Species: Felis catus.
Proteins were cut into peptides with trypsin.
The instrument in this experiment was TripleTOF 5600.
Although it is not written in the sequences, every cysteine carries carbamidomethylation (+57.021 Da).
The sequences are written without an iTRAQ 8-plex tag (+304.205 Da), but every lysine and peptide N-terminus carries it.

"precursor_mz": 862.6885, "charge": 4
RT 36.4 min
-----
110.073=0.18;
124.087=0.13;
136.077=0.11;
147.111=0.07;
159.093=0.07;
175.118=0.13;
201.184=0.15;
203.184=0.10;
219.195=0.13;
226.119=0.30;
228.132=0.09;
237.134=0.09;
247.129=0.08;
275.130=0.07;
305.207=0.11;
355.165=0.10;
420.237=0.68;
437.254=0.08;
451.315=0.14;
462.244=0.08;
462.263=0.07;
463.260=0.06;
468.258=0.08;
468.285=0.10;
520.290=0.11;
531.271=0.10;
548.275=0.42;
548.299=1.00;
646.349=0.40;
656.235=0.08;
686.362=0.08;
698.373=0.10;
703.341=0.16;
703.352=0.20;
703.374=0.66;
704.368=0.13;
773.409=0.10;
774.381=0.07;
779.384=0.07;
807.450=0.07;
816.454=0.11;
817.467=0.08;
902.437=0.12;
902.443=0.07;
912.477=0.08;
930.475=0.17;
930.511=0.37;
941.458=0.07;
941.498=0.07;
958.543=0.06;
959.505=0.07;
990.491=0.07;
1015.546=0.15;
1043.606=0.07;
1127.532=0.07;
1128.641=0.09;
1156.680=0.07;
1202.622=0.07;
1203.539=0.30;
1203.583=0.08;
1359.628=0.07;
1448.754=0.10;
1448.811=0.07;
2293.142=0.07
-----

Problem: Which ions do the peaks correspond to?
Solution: {"y1": 175.12, "y4": 462.26, "y6": 646.35, "y7": 703.37, "y8": 816.45, "y9": 930.51, "y11": 1156.68, "y13": 1448.75, "b1": 420.24, "b2": 548.30, "b4": 773.41, "b5": 902.44, "b8": 1203.54, "b10": 1359.63, "y9-H2O": 912.48, "b2-NH3": 531.27, "internal QP": 226.12, "internal IN": 228.13, "internal VH": 237.13, "imm. H": 110.07, "imm. Y": 136.08}

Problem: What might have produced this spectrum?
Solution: DQPQEEGDVGPAVHHVYELINLGPSSISR
Assignment confidence: confident, 99%
Not ruled out: nothing close

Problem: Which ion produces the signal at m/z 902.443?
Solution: Identity of m/z 902.443: b5 - the first 5 residues (DQPQE), charge 1+.

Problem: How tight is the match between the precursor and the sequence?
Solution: Theory gives m/z 862.6916; the error is then -3.6 ppm.